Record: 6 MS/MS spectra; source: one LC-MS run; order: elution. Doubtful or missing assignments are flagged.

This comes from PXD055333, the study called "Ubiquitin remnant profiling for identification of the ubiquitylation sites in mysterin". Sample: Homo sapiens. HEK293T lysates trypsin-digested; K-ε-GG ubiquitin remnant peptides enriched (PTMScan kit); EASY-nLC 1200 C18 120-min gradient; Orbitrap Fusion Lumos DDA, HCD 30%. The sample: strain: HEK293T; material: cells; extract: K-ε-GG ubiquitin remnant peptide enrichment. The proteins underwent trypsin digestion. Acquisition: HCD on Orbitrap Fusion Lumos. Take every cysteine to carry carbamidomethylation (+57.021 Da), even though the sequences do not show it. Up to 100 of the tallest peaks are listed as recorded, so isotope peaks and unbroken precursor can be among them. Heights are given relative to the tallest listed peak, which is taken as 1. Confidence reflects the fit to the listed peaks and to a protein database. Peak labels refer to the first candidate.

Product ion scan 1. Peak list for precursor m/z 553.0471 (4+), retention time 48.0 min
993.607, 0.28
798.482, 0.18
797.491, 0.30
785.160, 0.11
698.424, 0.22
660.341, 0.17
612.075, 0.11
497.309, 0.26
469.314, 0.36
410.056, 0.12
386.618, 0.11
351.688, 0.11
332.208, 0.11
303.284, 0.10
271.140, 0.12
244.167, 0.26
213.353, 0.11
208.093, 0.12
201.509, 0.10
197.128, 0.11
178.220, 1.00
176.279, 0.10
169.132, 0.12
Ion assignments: 244.167 y2, 469.314 y4, 698.424 y6, 797.491 y7, 993.607 y9, 497.309 y9 2+
Top hit: IK(gg)ELNNTCEPVVTQPKPK 0.90

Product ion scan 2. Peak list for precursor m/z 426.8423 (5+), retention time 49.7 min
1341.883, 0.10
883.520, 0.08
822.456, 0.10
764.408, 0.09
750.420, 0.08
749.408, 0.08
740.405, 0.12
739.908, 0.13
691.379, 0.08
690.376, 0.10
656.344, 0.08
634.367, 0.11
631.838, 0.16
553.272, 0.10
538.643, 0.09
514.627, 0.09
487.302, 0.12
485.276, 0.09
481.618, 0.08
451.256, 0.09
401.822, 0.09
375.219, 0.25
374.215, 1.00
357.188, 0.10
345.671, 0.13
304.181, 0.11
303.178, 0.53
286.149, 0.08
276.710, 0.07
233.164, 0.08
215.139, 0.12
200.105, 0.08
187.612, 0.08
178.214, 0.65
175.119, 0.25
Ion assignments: 175.119 y1, 303.178 y2, 374.215 y3, 187.612 y3 2+, 487.302 y4, 634.367 y5, 485.276 y8 2+, 822.456 b13 2+, 286.149 y2-NH3, 357.188 y3-NH3, 750.420 y13-NH3 2+, 690.376 b11-H2O 2+, 739.908 b12-H2O 2+, 215.139 a2, 200.105 int AQ, 304.181 y2 iso1, 375.219 y3 iso1, 740.405 b12-H2O 2+ iso1
Top hit: ELEK(gg)KFSGKHVVFIAQR 0.35 or ELEKK(gg)FSGKHVVFIAQR 0.30 or ELEKKFSGK(gg)HVVFIAQR 0.25
The peaks do not settle the modification site.

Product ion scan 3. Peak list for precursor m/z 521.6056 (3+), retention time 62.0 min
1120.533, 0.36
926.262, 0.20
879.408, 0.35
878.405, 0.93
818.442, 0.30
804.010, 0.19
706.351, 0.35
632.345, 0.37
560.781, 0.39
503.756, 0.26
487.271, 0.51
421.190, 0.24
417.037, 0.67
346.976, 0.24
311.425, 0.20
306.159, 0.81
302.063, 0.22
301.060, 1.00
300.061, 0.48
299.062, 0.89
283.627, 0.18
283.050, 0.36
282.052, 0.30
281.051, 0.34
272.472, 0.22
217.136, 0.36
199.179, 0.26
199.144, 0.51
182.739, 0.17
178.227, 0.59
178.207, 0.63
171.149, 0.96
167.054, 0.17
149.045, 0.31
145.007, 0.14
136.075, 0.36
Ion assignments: 306.159 y2, 421.190 y3, 706.351 y6, 878.405 y8, 1120.533 y9, 560.781 y9 2+, 199.144 b2, 171.149 a2, 487.271 int MLK(gg), 879.408 y8 iso1
Top hit: VVMLK(gg)GDTALDMR 0.99

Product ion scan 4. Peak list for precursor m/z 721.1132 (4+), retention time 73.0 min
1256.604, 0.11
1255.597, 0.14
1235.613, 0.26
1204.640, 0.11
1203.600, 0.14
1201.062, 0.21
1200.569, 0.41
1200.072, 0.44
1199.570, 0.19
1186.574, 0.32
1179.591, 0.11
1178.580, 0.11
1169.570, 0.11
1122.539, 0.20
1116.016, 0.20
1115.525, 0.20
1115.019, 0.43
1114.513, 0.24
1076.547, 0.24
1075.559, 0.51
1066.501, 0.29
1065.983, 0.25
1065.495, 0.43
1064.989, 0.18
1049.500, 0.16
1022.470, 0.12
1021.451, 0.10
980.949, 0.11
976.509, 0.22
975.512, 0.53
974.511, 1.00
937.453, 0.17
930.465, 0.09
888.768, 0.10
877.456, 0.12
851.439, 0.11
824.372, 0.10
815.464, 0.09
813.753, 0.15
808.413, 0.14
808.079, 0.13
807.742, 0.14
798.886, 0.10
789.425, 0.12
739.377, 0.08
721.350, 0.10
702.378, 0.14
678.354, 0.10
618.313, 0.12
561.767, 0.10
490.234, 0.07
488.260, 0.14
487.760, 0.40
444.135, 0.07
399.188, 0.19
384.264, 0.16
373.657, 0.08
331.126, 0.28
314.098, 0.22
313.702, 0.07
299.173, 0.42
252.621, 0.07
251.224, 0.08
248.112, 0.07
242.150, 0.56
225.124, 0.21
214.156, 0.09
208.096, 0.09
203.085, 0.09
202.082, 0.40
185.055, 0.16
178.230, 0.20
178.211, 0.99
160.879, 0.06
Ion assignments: 877.456 y6, 974.511 y7, 487.760 y7 2+, 1075.559 y8, 202.082 b2, 331.126 b3, 678.354 y11-H2O 2+, 185.055 b2-NH3, 314.098 b3-NH3, 299.173 int LQG, 203.085 b2 iso1, 488.260 y7 2+ iso1, 975.512 y7 iso1, 976.509 y7 iso2
Top hit: SNELGDVGVHCVLQGLQTPSCK(gg)IQK 0.70 or SNELGDVGVHCVLQGLQTPSCKIQK(gg) 0.20
The peaks do not settle the modification site.

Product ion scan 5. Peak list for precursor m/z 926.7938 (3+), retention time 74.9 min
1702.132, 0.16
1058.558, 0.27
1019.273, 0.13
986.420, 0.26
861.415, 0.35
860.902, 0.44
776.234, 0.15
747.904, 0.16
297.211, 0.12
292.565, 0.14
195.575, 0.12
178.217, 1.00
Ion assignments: 986.420 y8, 860.902 y15 2+, 1058.558 b8, 747.904 b12 2+
Top hit: IYK(gg)TTTHVPPELGQIMDSETFEK 0.60

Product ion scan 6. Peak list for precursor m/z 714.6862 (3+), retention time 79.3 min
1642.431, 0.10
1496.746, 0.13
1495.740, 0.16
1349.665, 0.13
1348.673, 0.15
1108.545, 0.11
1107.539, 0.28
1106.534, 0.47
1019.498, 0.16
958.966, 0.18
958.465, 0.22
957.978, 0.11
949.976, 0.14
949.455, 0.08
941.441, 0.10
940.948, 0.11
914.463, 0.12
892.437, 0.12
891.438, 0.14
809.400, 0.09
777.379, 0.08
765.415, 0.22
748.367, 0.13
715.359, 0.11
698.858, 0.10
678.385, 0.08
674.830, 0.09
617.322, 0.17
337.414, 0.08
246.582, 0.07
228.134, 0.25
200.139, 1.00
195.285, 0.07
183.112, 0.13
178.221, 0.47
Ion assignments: 891.438 y7, 1019.498 y8, 1106.534 y9, 1348.673 y10, 674.830 y10 2+, 1495.740 y11, 748.367 y11 2+, 957.978 y15 2+, 228.134 b2, 949.455 y15-NH3 2+, 200.139 a2, 892.437 y7 iso1, 1107.539 y9 iso1, 1108.545 y9 iso2, 1349.665 y10 iso1, 1496.746 y11 iso1
Top hit: NIGNTFFK(gg)SQNWEMAIK 0.90